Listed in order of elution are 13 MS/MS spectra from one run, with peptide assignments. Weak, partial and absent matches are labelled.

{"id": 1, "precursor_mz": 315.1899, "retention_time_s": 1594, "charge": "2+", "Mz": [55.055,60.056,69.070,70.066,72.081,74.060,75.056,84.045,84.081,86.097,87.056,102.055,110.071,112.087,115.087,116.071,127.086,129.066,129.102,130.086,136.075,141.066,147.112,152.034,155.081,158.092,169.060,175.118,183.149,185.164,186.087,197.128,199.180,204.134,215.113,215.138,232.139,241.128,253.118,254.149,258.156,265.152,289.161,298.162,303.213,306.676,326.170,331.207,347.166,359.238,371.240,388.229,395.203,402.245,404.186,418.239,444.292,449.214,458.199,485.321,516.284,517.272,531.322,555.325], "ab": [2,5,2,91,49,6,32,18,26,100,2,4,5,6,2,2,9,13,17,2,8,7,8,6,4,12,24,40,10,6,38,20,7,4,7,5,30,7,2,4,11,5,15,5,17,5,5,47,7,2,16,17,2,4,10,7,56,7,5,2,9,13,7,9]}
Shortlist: unknown

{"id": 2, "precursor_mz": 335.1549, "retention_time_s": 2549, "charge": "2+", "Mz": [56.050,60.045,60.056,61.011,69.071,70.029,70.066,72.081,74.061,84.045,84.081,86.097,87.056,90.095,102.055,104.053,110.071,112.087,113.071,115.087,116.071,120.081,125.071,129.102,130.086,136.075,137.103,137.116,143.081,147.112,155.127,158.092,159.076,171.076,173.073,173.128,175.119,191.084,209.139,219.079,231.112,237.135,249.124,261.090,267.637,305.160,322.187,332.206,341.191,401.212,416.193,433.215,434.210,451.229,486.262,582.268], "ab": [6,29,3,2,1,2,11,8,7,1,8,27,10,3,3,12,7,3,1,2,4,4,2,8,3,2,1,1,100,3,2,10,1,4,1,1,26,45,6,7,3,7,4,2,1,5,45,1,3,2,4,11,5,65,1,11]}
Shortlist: unknown

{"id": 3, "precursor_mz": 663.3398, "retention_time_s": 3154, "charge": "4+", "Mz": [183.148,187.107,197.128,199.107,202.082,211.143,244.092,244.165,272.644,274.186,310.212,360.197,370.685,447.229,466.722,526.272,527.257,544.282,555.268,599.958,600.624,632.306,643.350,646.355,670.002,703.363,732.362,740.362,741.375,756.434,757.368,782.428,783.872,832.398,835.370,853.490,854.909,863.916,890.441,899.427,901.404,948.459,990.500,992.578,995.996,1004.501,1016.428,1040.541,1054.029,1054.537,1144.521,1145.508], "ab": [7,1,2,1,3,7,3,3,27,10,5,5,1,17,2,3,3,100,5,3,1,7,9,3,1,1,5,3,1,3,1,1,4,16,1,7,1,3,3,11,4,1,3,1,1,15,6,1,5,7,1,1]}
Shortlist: not identified

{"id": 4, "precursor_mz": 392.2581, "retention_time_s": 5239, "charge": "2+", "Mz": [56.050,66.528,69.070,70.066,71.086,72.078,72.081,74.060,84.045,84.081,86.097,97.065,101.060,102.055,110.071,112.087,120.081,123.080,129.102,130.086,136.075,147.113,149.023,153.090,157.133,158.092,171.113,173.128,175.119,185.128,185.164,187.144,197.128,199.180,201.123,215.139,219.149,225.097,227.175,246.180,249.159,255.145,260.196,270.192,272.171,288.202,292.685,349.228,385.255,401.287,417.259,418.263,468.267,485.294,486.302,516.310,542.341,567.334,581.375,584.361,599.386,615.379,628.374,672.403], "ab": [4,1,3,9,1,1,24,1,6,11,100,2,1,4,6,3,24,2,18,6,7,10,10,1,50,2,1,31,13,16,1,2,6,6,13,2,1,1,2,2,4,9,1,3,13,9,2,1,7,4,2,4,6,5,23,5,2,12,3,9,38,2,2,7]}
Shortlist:
1) AILTIPR 0.85
PTMs: none
Monoisotopic mass: 782.5014 Da
Bonds covered: 5 of 6
Species: Saccharomyces cerevisiae
Stretches of unproven order: A1-I2
Fragment annotation: [(86.10, "immonium L/I"), (157.13, "a2"), (599.39, "y5"), (486.30, "y4"), (185.13, "b2"), (175.12, "y1"), (272.17, "y2"), (70.07, "immonium P"), (255.15, "y2-NH3"), (385.26, "y3"), (197.13, "internal LT-H2O"), (199.18, "internal IL-CO"), (581.38, "y5-H2O"), (112.09, "immonium R-NH3"), (187.14, "internal LT-CO"), (227.18, "internal IL"), (158.09, "y1-NH3"), (215.14, "internal LT"), (74.06, "immonium T")]

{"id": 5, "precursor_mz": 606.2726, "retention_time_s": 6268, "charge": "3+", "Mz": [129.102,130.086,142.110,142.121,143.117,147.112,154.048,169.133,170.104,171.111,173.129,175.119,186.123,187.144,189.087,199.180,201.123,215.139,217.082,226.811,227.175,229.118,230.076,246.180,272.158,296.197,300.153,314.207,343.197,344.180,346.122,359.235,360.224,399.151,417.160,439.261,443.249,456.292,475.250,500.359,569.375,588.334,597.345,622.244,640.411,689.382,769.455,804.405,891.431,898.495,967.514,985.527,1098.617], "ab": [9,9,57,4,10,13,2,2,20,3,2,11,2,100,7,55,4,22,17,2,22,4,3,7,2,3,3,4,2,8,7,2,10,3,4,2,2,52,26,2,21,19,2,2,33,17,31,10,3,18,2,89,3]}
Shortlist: no reliable match

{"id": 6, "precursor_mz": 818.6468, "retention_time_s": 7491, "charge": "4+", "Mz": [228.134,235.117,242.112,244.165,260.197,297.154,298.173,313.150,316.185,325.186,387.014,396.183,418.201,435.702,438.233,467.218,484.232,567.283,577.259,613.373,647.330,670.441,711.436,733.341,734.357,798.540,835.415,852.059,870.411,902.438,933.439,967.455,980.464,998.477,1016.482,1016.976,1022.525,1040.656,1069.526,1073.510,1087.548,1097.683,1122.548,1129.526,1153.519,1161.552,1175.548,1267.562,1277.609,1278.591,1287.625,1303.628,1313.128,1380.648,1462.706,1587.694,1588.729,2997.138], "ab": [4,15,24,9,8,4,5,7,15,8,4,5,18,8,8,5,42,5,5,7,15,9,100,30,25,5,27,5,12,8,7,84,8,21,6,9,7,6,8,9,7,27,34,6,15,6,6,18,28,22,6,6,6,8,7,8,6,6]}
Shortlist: no reliable match

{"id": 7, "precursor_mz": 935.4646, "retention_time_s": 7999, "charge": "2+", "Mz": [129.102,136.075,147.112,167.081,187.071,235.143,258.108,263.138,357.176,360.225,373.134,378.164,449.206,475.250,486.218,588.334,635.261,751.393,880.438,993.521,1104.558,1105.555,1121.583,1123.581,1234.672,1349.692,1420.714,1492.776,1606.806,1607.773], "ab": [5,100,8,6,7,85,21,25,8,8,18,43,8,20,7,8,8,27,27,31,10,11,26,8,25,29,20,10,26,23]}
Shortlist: none found

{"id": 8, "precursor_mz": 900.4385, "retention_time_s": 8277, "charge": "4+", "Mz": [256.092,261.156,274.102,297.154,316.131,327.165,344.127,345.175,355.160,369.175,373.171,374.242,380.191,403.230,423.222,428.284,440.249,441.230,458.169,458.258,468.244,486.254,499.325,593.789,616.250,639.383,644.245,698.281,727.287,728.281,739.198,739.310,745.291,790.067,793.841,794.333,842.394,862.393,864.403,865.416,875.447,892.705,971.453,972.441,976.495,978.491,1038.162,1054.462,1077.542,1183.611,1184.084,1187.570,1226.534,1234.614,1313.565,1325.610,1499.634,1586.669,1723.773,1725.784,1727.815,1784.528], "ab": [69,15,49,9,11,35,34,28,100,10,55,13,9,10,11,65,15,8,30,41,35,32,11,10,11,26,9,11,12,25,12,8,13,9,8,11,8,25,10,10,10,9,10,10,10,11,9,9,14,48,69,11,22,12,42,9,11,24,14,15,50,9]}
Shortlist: no peptide assigned

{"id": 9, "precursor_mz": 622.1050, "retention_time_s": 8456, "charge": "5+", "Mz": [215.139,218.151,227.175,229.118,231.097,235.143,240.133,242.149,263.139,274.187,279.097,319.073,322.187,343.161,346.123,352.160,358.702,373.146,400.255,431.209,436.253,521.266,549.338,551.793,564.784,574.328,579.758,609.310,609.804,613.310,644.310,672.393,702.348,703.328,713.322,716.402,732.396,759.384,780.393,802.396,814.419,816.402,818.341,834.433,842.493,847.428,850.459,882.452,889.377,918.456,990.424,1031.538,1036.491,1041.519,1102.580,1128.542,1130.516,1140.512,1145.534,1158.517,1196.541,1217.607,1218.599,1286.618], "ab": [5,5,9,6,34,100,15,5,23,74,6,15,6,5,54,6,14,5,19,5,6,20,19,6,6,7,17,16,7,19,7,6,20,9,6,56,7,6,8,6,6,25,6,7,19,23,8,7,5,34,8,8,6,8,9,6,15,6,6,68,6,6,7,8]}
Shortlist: no confident match

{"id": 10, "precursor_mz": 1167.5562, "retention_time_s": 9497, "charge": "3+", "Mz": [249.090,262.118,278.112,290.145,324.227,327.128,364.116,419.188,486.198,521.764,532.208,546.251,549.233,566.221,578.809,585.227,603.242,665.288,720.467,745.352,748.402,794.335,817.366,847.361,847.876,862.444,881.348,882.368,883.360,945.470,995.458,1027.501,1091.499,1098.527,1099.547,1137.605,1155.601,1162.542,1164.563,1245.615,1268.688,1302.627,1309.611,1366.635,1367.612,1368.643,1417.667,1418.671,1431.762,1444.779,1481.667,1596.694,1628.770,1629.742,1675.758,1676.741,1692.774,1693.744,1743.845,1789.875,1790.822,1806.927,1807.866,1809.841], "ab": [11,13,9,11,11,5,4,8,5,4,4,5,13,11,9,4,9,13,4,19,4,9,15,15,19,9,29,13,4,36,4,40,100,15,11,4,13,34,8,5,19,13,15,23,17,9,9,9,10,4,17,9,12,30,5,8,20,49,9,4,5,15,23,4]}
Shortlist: unidentified

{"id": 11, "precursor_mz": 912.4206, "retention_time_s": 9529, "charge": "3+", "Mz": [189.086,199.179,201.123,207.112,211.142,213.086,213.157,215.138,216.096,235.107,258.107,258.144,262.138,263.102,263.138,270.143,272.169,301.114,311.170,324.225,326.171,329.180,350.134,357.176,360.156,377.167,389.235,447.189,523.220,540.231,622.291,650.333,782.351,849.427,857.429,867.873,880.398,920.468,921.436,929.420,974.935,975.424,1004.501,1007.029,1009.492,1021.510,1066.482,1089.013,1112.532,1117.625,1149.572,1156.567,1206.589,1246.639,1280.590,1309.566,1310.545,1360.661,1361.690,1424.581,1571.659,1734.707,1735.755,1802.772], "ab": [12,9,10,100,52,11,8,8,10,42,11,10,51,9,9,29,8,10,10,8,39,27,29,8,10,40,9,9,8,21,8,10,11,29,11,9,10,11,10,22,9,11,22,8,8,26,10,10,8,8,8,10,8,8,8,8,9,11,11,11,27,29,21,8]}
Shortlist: no peptide assigned

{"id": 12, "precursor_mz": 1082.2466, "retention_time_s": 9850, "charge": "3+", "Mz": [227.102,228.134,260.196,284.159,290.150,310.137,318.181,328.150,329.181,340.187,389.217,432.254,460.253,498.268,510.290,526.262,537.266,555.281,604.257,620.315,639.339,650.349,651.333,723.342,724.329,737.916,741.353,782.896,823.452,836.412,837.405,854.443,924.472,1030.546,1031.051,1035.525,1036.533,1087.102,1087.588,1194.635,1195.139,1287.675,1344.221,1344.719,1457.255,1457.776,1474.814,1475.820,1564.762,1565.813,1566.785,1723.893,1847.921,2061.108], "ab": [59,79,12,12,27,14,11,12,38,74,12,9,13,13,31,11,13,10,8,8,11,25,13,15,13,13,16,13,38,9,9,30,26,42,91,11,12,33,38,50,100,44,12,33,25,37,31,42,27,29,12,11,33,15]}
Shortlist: unknown

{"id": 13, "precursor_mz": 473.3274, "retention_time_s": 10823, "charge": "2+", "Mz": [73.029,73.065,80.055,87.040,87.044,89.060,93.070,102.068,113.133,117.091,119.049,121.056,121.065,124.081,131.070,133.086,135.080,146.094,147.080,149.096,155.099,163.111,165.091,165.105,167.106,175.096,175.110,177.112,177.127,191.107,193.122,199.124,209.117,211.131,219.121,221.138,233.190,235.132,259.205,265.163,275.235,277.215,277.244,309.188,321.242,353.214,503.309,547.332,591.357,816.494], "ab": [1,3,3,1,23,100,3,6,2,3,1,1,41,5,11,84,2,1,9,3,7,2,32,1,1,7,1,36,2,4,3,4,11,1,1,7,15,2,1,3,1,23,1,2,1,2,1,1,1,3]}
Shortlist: no confident match

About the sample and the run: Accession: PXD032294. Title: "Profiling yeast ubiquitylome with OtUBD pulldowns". Sample: Saccharomyces cerevisiae. The sample: material: whole cell lysate, affinity pulldown eluate; medium: YPD; time: mid-exponential phase. Proteolysis was carried out with trypsin. The measurements were made on Q Exactive.